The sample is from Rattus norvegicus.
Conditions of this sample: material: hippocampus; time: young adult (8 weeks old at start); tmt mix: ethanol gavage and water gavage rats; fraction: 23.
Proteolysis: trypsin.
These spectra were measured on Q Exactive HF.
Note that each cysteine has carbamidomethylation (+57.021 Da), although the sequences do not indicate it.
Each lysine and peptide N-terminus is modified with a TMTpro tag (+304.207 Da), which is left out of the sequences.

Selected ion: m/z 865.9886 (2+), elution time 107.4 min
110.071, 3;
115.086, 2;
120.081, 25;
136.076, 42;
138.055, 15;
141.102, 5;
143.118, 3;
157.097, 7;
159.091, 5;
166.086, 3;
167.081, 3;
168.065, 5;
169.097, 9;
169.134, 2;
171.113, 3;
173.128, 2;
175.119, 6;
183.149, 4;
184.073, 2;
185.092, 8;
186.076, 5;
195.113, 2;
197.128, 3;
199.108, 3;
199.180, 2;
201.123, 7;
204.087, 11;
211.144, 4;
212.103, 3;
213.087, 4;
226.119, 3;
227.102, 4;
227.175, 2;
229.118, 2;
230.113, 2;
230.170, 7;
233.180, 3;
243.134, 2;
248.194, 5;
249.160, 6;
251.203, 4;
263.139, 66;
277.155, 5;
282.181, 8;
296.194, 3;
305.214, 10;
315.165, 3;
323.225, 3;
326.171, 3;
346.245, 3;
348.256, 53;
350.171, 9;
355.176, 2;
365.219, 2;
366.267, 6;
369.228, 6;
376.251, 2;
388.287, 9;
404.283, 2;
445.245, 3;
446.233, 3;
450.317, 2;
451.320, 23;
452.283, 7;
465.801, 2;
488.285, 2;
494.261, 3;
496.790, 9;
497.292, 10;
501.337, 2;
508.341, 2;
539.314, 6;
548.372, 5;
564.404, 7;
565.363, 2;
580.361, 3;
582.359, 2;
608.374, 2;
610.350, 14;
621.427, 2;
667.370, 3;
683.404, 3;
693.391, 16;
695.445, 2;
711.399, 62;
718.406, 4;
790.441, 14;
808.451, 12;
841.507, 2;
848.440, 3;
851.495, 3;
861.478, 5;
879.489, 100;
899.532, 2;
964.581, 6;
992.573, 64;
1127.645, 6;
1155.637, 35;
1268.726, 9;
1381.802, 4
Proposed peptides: {"FSATPALYLLSPF": 0.50, "FSATPALYILSPF": 0.50}
The sequence fits with Ile and with Leu.
Labelled peaks, taking the likeliest candidate: 879.489 -> b6 | 263.139 -> y2 | 992.573 -> b7 | 711.399 -> b4 | 136.076 -> immonium Y | 1155.637 -> b8 | 120.081 -> immonium F | 693.391 -> b4-18 | 610.350 -> b3 | 790.441 -> b5-18 | 808.451 -> b5 | 305.214 -> whole tag | 169.097 -> int(PA) | 350.171 -> y3 | 1268.726 -> b9 | 185.092 -> int(SP) | 282.181 -> int(PAL) | 452.283 -> b1 | 201.123 -> int(LS) | 157.097 -> int(SP-28) | 964.581 -> a7 | 249.160 -> int(LY-28) | 539.314 -> b2 | 1127.645 -> a8 | 141.102 -> int(PA-28) | 861.478 -> b6-18 | 277.155 -> int(LY) | 1381.802 -> b10 | 166.086 -> y1 | 851.495 -> a6 | 683.404 -> a4 | 445.245 -> y4-18 | 199.108 -> int(TP) | 167.081 -> int(SP-18) | 171.113 -> int(TP-28) | 227.175 -> int(LL) | 173.128 -> int(LS-28) | 582.359 -> a3 | 199.180 -> int(LL-28)